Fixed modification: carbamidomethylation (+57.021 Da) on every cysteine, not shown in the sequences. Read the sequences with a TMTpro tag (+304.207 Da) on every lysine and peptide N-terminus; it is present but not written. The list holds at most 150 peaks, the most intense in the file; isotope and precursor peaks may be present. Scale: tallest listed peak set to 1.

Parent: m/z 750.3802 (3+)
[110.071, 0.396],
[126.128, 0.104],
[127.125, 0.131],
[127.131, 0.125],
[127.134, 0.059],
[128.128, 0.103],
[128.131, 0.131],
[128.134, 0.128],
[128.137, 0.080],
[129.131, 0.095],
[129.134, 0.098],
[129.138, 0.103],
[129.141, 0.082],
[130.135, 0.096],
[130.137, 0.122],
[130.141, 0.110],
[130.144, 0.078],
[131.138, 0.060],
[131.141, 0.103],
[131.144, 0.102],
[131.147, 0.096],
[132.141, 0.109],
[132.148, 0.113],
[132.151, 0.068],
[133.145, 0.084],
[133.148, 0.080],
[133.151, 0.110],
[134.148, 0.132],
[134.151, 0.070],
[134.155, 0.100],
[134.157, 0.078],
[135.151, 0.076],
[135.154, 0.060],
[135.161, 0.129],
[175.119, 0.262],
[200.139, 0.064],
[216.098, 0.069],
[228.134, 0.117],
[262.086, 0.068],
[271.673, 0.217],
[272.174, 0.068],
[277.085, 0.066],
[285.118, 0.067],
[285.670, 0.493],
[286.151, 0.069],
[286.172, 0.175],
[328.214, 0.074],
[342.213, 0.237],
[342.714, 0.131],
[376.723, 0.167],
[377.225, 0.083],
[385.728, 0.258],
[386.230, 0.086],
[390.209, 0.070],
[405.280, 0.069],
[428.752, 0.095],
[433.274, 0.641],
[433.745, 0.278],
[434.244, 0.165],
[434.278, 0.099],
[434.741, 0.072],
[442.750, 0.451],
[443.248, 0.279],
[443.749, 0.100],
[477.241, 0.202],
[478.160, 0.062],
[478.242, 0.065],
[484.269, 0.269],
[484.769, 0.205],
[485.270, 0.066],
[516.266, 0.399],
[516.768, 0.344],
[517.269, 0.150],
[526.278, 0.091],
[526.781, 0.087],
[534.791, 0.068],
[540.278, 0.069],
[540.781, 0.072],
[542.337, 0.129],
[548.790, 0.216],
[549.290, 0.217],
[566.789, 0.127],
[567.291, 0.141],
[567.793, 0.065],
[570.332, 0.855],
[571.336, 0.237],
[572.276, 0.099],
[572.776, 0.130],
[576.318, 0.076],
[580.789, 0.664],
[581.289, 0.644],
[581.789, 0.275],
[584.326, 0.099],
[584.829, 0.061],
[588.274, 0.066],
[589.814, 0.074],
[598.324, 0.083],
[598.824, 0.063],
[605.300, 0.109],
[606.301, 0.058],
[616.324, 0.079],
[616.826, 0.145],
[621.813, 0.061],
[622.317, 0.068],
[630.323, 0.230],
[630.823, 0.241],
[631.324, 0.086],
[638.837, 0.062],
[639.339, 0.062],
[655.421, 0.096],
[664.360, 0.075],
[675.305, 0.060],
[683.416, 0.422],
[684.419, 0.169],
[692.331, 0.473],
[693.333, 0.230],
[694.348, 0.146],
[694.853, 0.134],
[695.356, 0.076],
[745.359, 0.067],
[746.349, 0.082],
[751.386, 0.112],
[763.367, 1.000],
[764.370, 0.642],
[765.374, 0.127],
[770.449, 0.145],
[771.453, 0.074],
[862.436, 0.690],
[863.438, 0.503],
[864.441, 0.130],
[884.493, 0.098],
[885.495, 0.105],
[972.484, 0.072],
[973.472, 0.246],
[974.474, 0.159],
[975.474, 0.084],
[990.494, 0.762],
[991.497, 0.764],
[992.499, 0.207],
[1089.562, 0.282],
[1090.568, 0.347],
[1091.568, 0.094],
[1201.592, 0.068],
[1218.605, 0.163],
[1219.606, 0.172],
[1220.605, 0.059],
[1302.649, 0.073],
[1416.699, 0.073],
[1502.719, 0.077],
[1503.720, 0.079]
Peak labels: 175.119 y1, 390.209 y3, 477.241 y4, 605.300 y5, 692.331 y6, 763.367 y7, 862.436 y8, 990.494 y9, 1089.562 y10, 1218.605 y11, 433.274 b1, 570.332 b2, 285.670 b2++, 683.416 b3, 342.213 b3++, 770.449 b4, 385.728 b4++, 884.493 b5, 442.750 b5++, 516.266 b6++, 580.789 b7++, 630.323 b8++, 694.348 b9++, 286.151 y2-NH3, 588.274 y5-NH3, 675.305 y6-NH3, 745.359 y7-H2O, 746.349 y7-NH3, 972.484 y9-H2O, 973.472 y9-NH3, 1201.592 y11-NH3, 1502.719 y14-CH4SO, 376.723 b4-H2O++, 433.745 b5-H2O++, 572.276 b7-NH3++, 621.813 b8-NH3++, 405.280 a1, 542.337 a2, 655.421 a3, 200.139 internal-VQ-CO, 216.098 internal-SQ, 228.134 internal-VQ, 262.086 internal-NM(ox), 277.085 internal-M(ox)E, 478.160 internal-SNM(ox)E, 110.071 imm. H, 126.128 reporter, 127.125 reporter, 127.131 reporter, 127.134 reporter, 128.128 reporter, 128.131 reporter, 128.134 reporter, 128.137 reporter, 129.131 reporter, 129.134 reporter, 129.138 reporter, 129.141 reporter, 130.135 reporter, 130.137 reporter, 130.141 reporter, 130.144 reporter, 131.138 reporter, 131.141 reporter, 131.144 reporter, 131.147 reporter, 132.141 reporter, 132.148 reporter, 132.151 reporter, 133.145 reporter, 133.148 reporter, 133.151 reporter, 134.148 reporter, 134.151 reporter, 134.155 reporter, 134.157 reporter, 135.151 reporter, 135.154 reporter, 135.161 reporter, 286.172 b2++ 13C, 342.714 b3++ 13C, 377.225 b4-H2O++ 13C, 386.230 b4++ 13C, 434.244 b5-H2O++ 13C, 434.278 b1 13C, 434.741 b5-H2O++ 13C2, 443.248 b5++ 13C, 443.749 b5++ 13C2, 478.242 y4 13C, 516.768 b6++ 13C, 517.269 b6++ 13C2, 571.336 b2 13C, 572.776 b7-NH3++ 13C, 581.289 b7++ 13C, 581.789 b7++ 13C2, 606.301 y5 13C, 622.317 b8-NH3++ 13C, 630.823 b8++ 13C, 631.324 b8++ 13C2, 684.419 b3 13C, 693.333 y6 13C, 694.853 b9++ 13C, 695.356 b9++ 13C2, 764.370 y7 13C, 765.374 y7 13C2, 771.453 b4 13C, 863.438 y8 13C, 864.441 y8 13C2, 885.495 b5 13C, 974.474 y9-NH3 13C, 975.474 y9-NH3 13C2, 991.497 y9 13C, 992.499 y9 13C2, 1090.568 y10 13C, 1091.568 y10 13C2, 1219.606 y11 13C, 1220.605 y11 13C2, 1503.720 y14-CH4SO 13C
Best candidate: QHLSNM(ox)EVQVASQSSQR
Posterior probability: 99%
Alternative assignments: nothing close
Modifications: oxidation on M6; Theoretical neutral mass: 2248.1191 Da; Share of listed intensity explained: 87%; Bond coverage: 15 of 16; Organism: Homo sapiens; Neutral mass: 2248.119 Da; Residues whose order the peaks leave open: S15-Q16

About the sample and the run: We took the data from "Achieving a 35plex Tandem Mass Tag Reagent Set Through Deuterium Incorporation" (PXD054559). Biological source: Homo sapiens. Digestion: trypsin. Ions fragmented via HCD.